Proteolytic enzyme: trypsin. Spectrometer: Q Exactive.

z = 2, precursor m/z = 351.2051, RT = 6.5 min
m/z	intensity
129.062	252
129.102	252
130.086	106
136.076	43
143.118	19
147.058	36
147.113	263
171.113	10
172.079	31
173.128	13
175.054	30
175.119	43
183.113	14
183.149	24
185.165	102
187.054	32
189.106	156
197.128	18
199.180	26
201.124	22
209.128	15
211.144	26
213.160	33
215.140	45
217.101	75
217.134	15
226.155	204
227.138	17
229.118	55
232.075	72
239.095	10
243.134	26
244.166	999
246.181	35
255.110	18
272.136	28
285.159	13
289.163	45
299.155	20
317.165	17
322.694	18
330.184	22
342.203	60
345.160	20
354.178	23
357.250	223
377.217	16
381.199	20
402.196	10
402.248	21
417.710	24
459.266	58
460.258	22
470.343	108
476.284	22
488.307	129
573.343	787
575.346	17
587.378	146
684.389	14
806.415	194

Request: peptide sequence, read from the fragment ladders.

The neutral mass calculated from the precursor m/z 351.2051 and charge 2+ is 700.396 Da.

y ions: C-terminus first, starting mass water plus a proton (19.018):
y1 147.113: +128.095 = K
y2 244.166: +97.053 = P
y3 357.250: +113.084 = L/I
y5 573.343: +216.093 = maybe C + L/I, or D + T, or E + S; order not shown
Beyond the last y ion, up to the whole peptide (MH+): 128.06 = maybe Q, or A + G; order not shown

b ladder, read from the N-terminal end, beginning with a proton (1.007):
b? 232.075: +231.068 = maybe C + Q; order not shown
b? 345.160: +113.085 = L/I
The last b ion falls 338.23 short of MH+ minus water, which corresponds to a stretch of undetermined residues

Given the precursor mass, the b ion at 232.075 and the y ion at 573.343 break bonds that are 103.01 apart: C

That gives <128.06>CLLPK; these steps do not settle the rest. L is written for L/I.

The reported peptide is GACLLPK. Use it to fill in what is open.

128.06: GA, 128.059 by calculation
The peptide's calculated mass is 700.394 Da.

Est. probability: 0.99
Peak identities: y1 147.113, y2 244.166, y3 357.250, y5 573.343, y6^2 322.694, b3 232.075, b4 345.160, y1-H2O 129.102, y1-NH3 130.086, y2-H2O 226.155, y2-NH3 227.138, a4 317.165, p-H2O^2 342.203, AC-CO internal 147.058, AC internal 175.054, LP-CO internal 183.149, CL-CO internal 189.106, LP internal 211.144, CL internal 217.101, CLL internal 330.184